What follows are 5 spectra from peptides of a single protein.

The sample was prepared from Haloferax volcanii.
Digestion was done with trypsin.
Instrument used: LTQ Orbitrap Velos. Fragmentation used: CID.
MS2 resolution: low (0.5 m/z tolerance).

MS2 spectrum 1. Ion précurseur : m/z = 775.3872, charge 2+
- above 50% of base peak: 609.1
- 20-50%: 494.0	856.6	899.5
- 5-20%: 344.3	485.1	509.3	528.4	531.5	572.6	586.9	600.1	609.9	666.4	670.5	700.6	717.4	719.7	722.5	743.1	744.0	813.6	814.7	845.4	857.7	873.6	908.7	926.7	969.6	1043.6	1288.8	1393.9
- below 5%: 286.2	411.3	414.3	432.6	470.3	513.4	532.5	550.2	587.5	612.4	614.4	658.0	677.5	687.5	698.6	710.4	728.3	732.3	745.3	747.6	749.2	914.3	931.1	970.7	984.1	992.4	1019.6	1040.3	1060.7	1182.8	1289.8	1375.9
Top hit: MSDTELGERVGLSR (confidence 99%)
Identified fragments:
| m/z | ion |
|---|---|
| 609.1 | y11²⁺ |
| 494.0 | y9²⁺ |
| 856.6 | y8-NH3 |
| 969.6 | y9-NH3 |
| 600.1 | y11-H2O²⁺ |
| 845.4 | b8-H2O |
| 666.4 | y12²⁺ |
| 531.5 | y5 |
| 857.7 | y8-NH3+i |
| 873.6 | y8 |
| 687.5 | y6 |
| 1019.6 | b9 |
| 970.7 | y9-NH3+i |
| 414.3 | y4-H2O |

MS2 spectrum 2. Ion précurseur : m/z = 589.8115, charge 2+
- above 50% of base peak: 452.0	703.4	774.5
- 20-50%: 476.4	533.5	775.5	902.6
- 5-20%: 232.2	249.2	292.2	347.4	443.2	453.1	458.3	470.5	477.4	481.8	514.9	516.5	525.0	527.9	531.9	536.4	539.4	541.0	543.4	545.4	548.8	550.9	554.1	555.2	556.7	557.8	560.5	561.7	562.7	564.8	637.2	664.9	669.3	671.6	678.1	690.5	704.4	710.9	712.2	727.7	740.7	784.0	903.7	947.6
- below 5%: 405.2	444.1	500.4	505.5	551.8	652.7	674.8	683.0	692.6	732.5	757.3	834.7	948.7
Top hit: IYKALNEDGR (confidence 99%)
Identified fragments:
| m/z | ion |
|---|---|
| 774.5 | y7 |
| 703.4 | y6 |
| 452.0 | y8²⁺ |
| 476.4 | b4 or y4 |
| 533.5 | y9²⁺ |
| 902.6 | y8 |
| 775.5 | y7+i |
| 232.2 | y2 |
| 704.4 | y6+i |
| 903.7 | y8+i |
| 947.6 | b8 |
| 249.2 | a2 |
| 347.4 | y3 |
| 948.7 | b8+i |

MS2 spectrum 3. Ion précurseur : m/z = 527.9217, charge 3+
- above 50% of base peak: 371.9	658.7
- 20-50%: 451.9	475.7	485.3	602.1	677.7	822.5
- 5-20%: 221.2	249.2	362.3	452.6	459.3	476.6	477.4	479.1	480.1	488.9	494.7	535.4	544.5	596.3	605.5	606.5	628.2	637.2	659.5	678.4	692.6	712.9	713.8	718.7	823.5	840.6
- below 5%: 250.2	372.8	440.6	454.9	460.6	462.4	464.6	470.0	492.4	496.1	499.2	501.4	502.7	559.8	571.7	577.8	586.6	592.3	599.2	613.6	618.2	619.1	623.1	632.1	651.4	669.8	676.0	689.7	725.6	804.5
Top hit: EHLDETDYRIYK (confidence 99%)
Identified fragments:
| m/z | ion |
|---|---|
| 371.9 | y5²⁺ |
| 658.7 | y10²⁺ |
| 602.1 | y9²⁺ |
| 485.3 | y11³⁺ |
| 544.5 | y8²⁺ |
| 249.2 | b2-H2O |
| 480.1 | y7²⁺ |
| 628.2 | b10-H2O²⁺ or b10-NH3²⁺ |
| 596.3 | a5 |

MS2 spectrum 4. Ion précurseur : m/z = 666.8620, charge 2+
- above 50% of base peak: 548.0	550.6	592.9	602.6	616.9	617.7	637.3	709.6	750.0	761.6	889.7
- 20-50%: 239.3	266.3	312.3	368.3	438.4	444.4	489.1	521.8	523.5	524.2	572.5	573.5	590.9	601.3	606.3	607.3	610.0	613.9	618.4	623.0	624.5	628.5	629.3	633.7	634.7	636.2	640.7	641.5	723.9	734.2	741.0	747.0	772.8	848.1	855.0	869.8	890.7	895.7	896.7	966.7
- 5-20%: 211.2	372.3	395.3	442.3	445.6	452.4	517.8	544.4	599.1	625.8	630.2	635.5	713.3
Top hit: THKAWHKPITN (confidence 99%)
Identified fragments:
| m/z | ion |
|---|---|
| 548.0 | y9²⁺ |
| 761.6 | b6 |
| 889.7 | b7 |
| 709.6 | y6 |
| 444.4 | y4 |
| 239.3 | b2 |
| 895.7 | y7 |
| 890.7 | b7+i |
| 438.4 | b4 |
| 572.5 | y5 |
| 624.5 | b5 |
| 966.7 | y8 |
| 896.7 | y7+i |
| 445.6 | b7²⁺ |

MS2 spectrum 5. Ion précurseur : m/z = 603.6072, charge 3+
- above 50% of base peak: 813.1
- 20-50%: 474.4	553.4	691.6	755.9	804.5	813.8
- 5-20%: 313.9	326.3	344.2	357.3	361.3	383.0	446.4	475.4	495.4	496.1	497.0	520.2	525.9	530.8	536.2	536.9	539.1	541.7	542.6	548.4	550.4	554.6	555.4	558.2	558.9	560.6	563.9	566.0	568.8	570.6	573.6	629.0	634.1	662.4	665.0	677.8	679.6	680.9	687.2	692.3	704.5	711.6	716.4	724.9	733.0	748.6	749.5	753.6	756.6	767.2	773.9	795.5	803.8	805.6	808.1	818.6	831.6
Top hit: ALNEDGRM(+15.99)SDTELGER (confidence 99%)
Identified fragments:
| m/z | ion |
|---|---|
| 813.1 | y14²⁺ |
| 691.6 | y12²⁺ |
| 755.9 | y13²⁺ |
| 553.4 | b10²⁺ |
| 474.4 | y4 |
| 704.5 | y6 |
| 756.6 | b7 |
| 724.9 | b13²⁺ |
| 634.1 | y11²⁺ |
| 475.4 | y4+i |
| 361.3 | y3 |
| 753.6 | b14²⁺ |

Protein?
Lrp/AsnC family transcriptional regulator (JK351_17830, A0A8T5C575).

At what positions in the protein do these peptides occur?
EHLDETDYRIYK (23-34), IYKALNEDGR (32-41), ALNEDGRMSDTELGER (35-50), MSDTELGERVGLSR (42-55), THKAWHKPITN (164-174).

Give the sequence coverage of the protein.
They cover 25% of the protein, 44 of its 174 residues.